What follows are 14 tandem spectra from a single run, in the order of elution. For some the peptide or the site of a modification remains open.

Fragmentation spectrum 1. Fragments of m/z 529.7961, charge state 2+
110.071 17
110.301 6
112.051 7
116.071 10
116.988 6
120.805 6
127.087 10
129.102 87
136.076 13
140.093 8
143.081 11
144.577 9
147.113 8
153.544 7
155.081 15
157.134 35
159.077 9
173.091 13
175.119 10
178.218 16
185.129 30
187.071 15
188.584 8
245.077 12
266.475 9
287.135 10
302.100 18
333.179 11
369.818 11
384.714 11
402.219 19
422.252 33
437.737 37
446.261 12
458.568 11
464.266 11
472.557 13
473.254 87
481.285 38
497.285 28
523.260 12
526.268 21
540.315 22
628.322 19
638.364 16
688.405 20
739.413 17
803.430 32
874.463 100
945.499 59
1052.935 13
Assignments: y1+ +K 147.113 | y3+ +AD 333.179 | y4+ +L 446.261 | y6+ +NK 688.405 | y7+ +D 803.430 | y7++ 402.219 | y8+ +A 874.463 | y8++ 437.737 | y9+ +A 945.499 | y9++ 473.254 | b2+ +IA 185.129 | y1-H2O+ 129.102 | a2+ 157.134 | int(AA) 143.081 | int(AD-CO) 159.077 | int(AD) 187.071
Peptide candidates:
1) IAADNKLADK | 0.98

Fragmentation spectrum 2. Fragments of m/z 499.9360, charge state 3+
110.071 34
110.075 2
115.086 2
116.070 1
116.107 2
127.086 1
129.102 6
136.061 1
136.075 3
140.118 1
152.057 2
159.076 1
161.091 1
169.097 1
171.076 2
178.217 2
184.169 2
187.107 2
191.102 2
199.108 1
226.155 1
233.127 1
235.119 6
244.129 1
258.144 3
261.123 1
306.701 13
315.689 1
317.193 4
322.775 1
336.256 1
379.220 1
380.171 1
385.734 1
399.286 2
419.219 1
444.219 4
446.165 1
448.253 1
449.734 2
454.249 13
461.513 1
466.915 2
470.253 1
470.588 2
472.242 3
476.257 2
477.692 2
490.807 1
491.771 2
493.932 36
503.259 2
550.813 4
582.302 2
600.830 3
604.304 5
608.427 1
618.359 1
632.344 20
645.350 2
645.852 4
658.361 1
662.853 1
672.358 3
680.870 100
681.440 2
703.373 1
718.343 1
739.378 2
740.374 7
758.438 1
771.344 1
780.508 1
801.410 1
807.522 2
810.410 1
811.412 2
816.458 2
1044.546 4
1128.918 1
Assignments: y2+ +AA 161.091 | y3+ +R 317.193 | y5+ +AD 503.259 | y6+ +T 604.304 | y7+ +V 703.373 | y8+ +I 816.458 | y10++ +QR 550.813 | y11++ +Y 632.344 | y12++ +P 680.870 | y12+++ 454.249 | b2+ +HP 235.119 | y12-NH3++ 672.358 | b3-H2O+ 380.171 | b10-H2O++ 582.302 | precursor-H2O+++ 493.932 | int(PY-CO) 233.127 | int(PY) 261.123 | int(TADR) 444.219 | imm H 110.071 | imm Y 136.075
Peptide candidates:
1) HPYQRIVTADRAA | 0.99

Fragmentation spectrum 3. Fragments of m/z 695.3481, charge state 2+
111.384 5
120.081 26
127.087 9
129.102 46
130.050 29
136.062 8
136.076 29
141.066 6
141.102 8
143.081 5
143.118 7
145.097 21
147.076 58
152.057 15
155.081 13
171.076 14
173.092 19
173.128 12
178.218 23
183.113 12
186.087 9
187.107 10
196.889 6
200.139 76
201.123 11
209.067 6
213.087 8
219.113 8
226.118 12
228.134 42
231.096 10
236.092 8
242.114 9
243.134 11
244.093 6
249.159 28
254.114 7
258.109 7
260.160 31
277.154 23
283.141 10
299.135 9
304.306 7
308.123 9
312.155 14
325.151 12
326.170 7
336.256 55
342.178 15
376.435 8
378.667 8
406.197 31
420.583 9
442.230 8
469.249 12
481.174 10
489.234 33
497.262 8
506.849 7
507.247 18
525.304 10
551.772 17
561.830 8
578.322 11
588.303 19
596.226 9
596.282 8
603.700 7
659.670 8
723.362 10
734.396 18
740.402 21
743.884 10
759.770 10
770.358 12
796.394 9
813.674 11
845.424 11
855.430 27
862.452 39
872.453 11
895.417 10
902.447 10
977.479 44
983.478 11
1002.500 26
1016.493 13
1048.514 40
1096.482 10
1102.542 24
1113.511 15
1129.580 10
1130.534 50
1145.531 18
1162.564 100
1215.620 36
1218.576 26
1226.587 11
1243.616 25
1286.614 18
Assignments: y1+ +Q 147.076 | y2+ +I 260.160 | y6+ 734.396 | y7+ +Q 862.452 | y8+ +D 977.479 | y9+ +A 1048.514 | y10+ +N 1162.564 | b2+ +NL 228.134 | b3+ +N 342.178 | b10+ 1130.534 | b11+ +I 1243.616 | y1-NH3+ 130.050 | y2-NH3+ 243.134 | y7-NH3+ 845.424 | y10-NH3+ 1145.531 | b3-NH3+ 325.151 | b10-NH3+ 1113.511 | b11-NH3+ 1226.587 | a2+ 200.139 | a10+ 1102.542 | a11+ 1215.620 | int(NA) 186.087 | int(DQ) 244.093 | imm F 120.081
Peptide candidates:
1) NLNADQRNGFIQ | 0.99

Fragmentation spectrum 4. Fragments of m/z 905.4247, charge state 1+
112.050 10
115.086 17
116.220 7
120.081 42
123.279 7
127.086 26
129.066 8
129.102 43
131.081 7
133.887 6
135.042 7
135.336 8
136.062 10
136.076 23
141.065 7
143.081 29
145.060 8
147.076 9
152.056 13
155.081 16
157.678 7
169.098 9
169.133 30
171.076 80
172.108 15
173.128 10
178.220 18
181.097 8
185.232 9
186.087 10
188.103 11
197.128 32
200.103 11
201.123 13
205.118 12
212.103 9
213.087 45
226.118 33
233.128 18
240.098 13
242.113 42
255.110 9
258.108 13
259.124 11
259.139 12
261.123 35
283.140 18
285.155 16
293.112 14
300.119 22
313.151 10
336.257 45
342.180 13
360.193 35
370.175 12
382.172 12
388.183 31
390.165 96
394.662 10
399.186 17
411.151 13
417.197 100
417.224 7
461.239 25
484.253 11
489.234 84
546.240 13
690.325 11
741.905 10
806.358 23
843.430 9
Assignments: y2+ +SV 205.118 | y4+ +PD 417.197 | y5+ +E 546.240 | y7+ +PY 806.358 | b2+ +VP 197.128 | b3+ +Y 360.193 | b4+ +E 489.234 | y4-H2O+ 399.186 | a2+ 169.133 | a4+ 461.239 | int(PDS) 300.119 | int(PYE) 390.165 | imm Y 136.076
Peptide candidates:
1) VPYEPDSV | 0.90

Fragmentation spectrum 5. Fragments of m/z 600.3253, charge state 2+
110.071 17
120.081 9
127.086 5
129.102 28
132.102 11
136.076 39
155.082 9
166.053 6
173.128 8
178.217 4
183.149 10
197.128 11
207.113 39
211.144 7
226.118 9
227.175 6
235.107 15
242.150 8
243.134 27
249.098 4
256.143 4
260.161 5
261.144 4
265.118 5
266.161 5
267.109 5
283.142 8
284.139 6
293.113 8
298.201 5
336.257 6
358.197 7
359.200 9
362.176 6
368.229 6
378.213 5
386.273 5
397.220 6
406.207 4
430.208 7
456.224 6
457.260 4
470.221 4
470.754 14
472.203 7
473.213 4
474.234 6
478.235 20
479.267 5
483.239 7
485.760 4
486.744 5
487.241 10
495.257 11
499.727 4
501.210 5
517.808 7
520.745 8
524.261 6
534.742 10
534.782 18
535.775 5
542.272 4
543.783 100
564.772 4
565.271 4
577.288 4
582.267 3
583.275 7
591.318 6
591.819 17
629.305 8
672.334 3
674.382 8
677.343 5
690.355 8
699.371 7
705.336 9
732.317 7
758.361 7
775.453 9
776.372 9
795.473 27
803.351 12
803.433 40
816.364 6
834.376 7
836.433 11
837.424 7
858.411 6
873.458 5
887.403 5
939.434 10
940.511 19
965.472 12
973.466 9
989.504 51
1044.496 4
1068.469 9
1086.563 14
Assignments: y1+ +I 132.102 | y5+ 674.382 | y6+ +E 803.433 | y7+ +W 989.504 | y7++ 495.257 | y8+ +P 1086.563 | y8++ 543.783 | b2+ +LP 211.144 | b3+ +W 397.220 | b6++ +EER 406.207 | b8++ +EK 534.782 | y7-NH3++ 486.744 | a2+ 183.149 | precursor-H2O++ 591.318 | precursor-NH3++ 591.819
Peptide candidates:
1) LPWEEREKI | 0.90
Likely interfering peptide: AYEHKFYEI (2+), giving b2+ 235.107 | y2+ 261.144 | b4+ 501.210 | b5+ 629.305 | y5+ 699.371 | b6+ 776.372 | y6+ 836.433 | b7+ 939.434 | y7+ 965.472

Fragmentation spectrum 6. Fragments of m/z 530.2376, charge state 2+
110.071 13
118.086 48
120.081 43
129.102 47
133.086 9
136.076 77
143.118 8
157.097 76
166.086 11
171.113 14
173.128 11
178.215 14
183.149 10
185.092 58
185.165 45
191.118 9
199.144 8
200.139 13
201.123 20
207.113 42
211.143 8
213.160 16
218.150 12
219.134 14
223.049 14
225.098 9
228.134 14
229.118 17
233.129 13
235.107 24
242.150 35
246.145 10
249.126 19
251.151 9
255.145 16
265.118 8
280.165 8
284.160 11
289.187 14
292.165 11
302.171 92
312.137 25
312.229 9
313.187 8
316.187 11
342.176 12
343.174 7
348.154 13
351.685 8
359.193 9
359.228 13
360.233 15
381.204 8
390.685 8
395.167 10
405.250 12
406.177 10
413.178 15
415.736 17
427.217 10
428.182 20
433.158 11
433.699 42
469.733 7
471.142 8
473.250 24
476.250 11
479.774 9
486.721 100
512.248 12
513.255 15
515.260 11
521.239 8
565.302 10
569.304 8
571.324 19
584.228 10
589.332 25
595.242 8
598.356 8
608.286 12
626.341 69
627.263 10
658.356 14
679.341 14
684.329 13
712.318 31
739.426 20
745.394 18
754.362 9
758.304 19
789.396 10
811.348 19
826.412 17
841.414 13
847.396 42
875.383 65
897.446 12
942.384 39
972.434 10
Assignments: y4+ 471.142 | y5+ +I 584.228 | y6+ +K 712.318 | y7+ +Y 875.383 | y8+ +P 972.434 | y8++ 486.721 | b2+ +SP 185.092 | b3+ +Y 348.154 | b4+ +K 476.250 | b5+ +I 589.332 | b5-H2O+ 571.324 | a2+ 157.097 | int(YKI) 405.250 | imm Y 136.076
Peptide candidates:
1) SPYKICM[Oxidation]VC | 0.95

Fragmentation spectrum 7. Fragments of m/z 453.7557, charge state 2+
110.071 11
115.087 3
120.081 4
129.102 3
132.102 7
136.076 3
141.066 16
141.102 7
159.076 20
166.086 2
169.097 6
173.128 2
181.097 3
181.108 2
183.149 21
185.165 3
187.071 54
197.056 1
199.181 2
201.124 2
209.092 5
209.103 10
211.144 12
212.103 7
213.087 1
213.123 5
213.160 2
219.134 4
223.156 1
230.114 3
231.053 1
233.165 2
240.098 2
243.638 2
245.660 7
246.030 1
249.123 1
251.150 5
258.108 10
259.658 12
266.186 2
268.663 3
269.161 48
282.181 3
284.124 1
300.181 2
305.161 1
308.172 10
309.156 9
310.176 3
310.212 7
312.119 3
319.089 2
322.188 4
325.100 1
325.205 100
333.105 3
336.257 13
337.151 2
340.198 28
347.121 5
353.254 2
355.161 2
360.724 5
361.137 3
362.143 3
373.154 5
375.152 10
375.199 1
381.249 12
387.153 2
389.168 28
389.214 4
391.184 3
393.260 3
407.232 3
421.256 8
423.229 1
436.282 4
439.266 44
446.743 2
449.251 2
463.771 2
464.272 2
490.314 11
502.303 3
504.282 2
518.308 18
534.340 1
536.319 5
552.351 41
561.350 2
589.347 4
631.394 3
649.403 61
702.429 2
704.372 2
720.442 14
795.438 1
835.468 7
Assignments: y1+ +L 132.102 | y2+ +H 269.161 | y3+ +A 340.198 | y4+ +V 439.266 | y5+ +I 552.351 | y6+ +P 649.403 | y6++ 325.205 | y7+ +A 720.442 | y7++ 360.724 | y8+ +D 835.468 | b2+ +AD 187.071 | b3+ +A 258.108 | b4+ +P 355.161 | y2-H2O+ 251.150 | y3-H2O+ 322.188 | y4-H2O+ 421.256 | b3-H2O+ 240.098 | b4-H2O+ 337.151 | a2+ 159.076 | a3+ 230.114 | int(AP-CO) 141.102 | int(AP) 169.097 | int(AH-CO) 181.108 | int(PI-CO) 183.149 | int(IV-CO) 185.165 | int(AH) 209.103 | int(PI) 211.144 | int(IV) 213.160 | int(API) 282.181 | int(DAP) 284.124 | int(VAH) 308.172 | int(PIV) 310.212 | int(APIV) 381.249 | int(PIVAH) 518.308 | imm H 110.071
Peptide candidates:
1) ADAPIVAHL | 0.98

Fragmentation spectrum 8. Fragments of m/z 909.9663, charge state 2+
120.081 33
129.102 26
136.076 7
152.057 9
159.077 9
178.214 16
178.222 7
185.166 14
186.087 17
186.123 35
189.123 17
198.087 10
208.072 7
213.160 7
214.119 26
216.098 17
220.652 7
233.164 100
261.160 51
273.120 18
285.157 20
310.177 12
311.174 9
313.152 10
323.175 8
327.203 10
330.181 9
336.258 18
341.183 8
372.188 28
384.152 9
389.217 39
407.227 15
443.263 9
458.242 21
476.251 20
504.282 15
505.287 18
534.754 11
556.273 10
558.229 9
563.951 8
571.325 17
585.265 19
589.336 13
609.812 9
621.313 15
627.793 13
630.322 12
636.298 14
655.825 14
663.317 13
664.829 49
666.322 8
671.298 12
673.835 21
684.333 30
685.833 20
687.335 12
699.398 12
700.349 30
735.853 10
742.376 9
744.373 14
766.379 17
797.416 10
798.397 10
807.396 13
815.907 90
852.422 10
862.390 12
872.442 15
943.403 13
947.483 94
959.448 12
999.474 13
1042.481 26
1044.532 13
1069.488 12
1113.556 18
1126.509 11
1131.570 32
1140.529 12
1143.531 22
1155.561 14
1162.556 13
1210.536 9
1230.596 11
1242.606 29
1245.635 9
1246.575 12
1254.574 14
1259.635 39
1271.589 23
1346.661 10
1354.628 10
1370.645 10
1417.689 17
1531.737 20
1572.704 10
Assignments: y2+ +LG 189.123 | y9+ 872.442 | y12+ +KDD 1230.596 | b2+ +FI 261.160 | b3+ +Q 389.217 | b4+ +S 476.251 | b5+ +L 589.336 | b8+ +KDD 947.483 | b9+ +P 1044.532 | b10+ +S 1131.570 | b11+ +Q 1259.635 | b11++ 630.322 | b12+ +S 1346.661 | b12++ 673.835 | b13+ +A 1417.689 | b14+ +N 1531.737 | b14++ 766.379 | b15++ +V 815.907 | b3-NH3+ 372.188 | b4-H2O+ 458.242 | b5-H2O+ 571.325 | b10-H2O+ 1113.556 | b11-NH3+ 1242.606 | b11-H2O++ 621.313 | b12-H2O++ 664.829 | b13-H2O++ 700.349 | b15-NH3++ 807.396 | a2+ 233.164 | int(SA) 159.077 | int(VL-CO) 185.166 | int(AN) 186.087 | int(NV-CO) 186.123 | int(QS-H2O) 198.087 | int(VL) 213.160 | int(NV) 214.119 | int(QS) 216.098 | int(SAN) 273.120 | int(ANV) 285.157 | int(PSQ) 313.152 | int(NVL) 327.203 | int(PSQSAN) 585.265 | imm F 120.081
Peptide candidates:
1) FIQSLKDDPSQSANVLG | 0.99

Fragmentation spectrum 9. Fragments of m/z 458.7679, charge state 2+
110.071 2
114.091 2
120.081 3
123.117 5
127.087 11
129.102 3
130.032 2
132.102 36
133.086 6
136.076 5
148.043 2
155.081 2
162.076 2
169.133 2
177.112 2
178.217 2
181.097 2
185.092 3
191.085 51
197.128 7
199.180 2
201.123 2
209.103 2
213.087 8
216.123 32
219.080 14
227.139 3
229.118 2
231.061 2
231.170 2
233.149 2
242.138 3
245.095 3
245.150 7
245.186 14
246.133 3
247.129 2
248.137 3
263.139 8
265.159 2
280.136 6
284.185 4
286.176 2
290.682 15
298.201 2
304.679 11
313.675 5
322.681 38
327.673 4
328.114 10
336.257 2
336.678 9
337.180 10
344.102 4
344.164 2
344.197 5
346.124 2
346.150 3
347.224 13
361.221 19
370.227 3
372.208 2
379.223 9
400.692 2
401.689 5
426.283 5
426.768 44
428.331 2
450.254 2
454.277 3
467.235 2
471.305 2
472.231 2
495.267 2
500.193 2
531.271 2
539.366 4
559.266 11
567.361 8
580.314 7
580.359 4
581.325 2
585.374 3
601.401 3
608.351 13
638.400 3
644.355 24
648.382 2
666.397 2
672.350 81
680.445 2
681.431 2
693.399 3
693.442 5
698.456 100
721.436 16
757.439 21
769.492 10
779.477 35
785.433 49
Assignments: y1+ +L 132.102 | y2+ +L 245.186 | y5+ +RSL 601.401 | y6+ +P 698.456 | y7+ +A 769.492 | b2+ +M[Oxidation]A 219.080 | b4+ +PR 472.231 | b5+ +S 559.266 | b5++ 280.136 | b6+ +L 672.350 | b6++ 336.678 | b7+ +L 785.433 | y1-H2O+ 114.091 | y6-H2O+ 680.445 | y6-NH3+ 681.431 | b2-CH4SO+ 155.081 | b5-CH4SO+ 495.267 | b6-CH4SO+ 608.351 | b6-H2O++ 327.673 | b7-CH4SO+ 721.436 | a2+ 191.085 | a5+ 531.271 | a6+ 644.355 | a7+ 757.439 | precursor-CH4SO++ 426.768 | precursor-NH3++ 450.254 | int(SL) 201.123 | int(PRSL) 454.277 | int(PRSLL) 567.361
Peptide candidates:
1) M[Oxidation]APRSLLL | 0.95

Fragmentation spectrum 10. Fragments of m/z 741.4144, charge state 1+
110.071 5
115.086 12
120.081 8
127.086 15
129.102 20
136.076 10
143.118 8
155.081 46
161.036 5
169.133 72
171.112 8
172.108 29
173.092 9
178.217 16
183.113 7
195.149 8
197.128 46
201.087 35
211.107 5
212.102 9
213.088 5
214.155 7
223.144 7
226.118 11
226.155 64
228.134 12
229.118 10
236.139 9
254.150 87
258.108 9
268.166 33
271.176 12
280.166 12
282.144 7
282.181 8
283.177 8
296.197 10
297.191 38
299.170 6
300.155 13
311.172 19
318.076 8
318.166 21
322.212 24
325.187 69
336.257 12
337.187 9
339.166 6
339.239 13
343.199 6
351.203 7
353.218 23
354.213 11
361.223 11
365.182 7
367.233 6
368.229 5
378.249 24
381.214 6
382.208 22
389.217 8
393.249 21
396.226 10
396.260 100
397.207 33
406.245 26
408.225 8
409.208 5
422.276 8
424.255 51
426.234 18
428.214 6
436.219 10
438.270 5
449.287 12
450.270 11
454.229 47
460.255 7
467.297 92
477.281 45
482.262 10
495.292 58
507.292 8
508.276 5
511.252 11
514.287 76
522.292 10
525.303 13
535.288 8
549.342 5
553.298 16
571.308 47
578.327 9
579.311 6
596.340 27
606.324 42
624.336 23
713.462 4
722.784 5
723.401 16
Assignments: y3+ +AEV 318.166 | y5+ +PV 514.287 | y6+ +G 571.308 | b2+ +GL 171.112 | b3+ +G 228.134 | b4+ +P 325.187 | b5+ +V 424.255 | b6+ +A 495.292 | b7+ +E 624.336 | y2-H2O+ 229.118 | y3-H2O+ 300.155 | y6-H2O+ 553.298 | b5-H2O+ 406.245 | b6-H2O+ 477.281 | b7-H2O+ 606.324 | a2+ 143.118 | a4+ 297.191 | a5+ 396.260 | a6+ 467.297 | a7+ 596.340 | precursor-H2O+ 723.401 | int(GPV) 254.150 | int(LGP) 268.166 | int(LGPV) 367.233 | int(PVAE) 397.207
Peptide candidates:
1) GLGPVAEV | 0.90

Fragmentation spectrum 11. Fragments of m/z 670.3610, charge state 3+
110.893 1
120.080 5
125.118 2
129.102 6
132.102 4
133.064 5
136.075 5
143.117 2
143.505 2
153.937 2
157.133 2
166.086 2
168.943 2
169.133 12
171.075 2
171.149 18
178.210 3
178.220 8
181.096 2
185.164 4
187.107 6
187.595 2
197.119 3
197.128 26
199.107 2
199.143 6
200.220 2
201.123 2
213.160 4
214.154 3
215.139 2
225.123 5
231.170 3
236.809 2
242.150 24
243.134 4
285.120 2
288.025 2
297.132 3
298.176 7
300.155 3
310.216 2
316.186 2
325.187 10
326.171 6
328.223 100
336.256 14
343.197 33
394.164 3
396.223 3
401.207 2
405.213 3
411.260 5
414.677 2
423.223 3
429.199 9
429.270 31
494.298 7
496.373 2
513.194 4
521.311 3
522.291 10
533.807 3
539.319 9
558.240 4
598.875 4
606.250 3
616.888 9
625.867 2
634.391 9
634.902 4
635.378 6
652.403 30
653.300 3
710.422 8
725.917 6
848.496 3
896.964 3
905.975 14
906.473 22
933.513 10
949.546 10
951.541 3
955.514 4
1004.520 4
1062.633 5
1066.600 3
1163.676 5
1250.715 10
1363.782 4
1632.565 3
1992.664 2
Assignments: none
Peptide candidates: unidentified

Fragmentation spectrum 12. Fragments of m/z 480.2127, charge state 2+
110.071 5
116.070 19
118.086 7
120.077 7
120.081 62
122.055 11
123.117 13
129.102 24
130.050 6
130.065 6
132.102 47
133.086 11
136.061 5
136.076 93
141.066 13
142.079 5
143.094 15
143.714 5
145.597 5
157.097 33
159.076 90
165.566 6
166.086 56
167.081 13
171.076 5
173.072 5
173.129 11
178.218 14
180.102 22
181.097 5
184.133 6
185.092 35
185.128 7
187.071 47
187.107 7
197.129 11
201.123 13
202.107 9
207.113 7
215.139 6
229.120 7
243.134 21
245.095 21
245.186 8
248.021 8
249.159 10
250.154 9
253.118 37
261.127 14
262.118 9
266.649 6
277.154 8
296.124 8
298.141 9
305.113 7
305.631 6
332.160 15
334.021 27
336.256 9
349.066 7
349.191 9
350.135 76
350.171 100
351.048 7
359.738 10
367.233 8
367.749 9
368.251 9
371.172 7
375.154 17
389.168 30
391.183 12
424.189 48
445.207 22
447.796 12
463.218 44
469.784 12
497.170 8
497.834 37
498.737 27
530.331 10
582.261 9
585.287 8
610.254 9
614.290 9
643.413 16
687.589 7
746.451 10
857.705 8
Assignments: y1+ +F 166.086 | y2+ +S 253.118 | y3+ +P 350.171 | b2+ +DA 187.071 | b3+ +Y 350.135 | b4+ +L 463.218 | b5+ +M[Oxidation] 610.254 | y3-H2O+ 332.160 | b4-H2O+ 445.207 | a2+ 159.076 | a5+ 582.261 | int(PS-CO) 157.097 | int(PS-H2O) 167.081 | int(PS) 185.092 | int(M[Oxidation]P) 245.095 | int(YL-CO) 249.159 | int(LM[Oxidation]) 261.127 | int(YL) 277.154 | int(YLM[Oxidation]) 424.189 | imm F 120.081 | imm Y 136.076
Peptide candidates:
1) DAYLM[Oxidation]PSF | 0.95

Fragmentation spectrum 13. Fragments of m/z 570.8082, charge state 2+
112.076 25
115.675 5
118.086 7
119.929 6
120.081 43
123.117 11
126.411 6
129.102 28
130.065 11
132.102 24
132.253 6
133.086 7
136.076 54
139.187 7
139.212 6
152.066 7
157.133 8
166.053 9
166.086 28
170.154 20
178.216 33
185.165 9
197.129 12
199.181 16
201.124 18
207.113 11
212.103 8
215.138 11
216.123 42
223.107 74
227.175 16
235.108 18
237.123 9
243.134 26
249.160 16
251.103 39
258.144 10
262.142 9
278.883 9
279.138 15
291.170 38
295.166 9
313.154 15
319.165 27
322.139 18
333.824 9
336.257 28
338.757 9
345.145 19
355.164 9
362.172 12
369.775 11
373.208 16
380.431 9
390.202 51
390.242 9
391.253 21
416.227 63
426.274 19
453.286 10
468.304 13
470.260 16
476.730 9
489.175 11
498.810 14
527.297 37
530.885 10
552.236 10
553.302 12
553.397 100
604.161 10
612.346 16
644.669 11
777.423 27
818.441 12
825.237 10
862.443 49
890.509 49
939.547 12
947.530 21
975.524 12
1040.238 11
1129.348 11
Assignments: y1+ +F 166.086 | y6+ 777.423 | y7+ +I 890.509 | y8++ +Y 527.297 | b2+ +SY 251.103 | b7+ 862.443 | b8+ +I 975.524 | a2+ 223.107 | a8+ 947.530 | imm F 120.081 | imm Y 136.076
Peptide candidates:
1) SYILTHFIF | 0.80

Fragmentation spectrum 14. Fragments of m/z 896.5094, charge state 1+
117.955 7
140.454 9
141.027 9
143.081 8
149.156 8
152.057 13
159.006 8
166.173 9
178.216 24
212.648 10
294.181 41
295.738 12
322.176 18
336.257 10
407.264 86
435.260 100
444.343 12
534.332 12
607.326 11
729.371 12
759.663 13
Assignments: b3+ +[Gln->pyro-Glu]-QPL 322.176 | b4+ +L 435.260 | b5+ +V 534.332 | a3+ 294.181 | a4+ 407.264
Peptide candidates:
1) [Gln->pyro-Glu]-QPLLVSVSA | 0.70

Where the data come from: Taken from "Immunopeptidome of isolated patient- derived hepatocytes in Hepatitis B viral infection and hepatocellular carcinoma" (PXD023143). Organism(s): Homo sapiens. Experimental condition: extract: HLA-I bound peptides (immunoprecipitation). No digest: the peptides were measured without adding a protease. Instrument and fragmentation method: Orbitrap Fusion Lumos, HCD.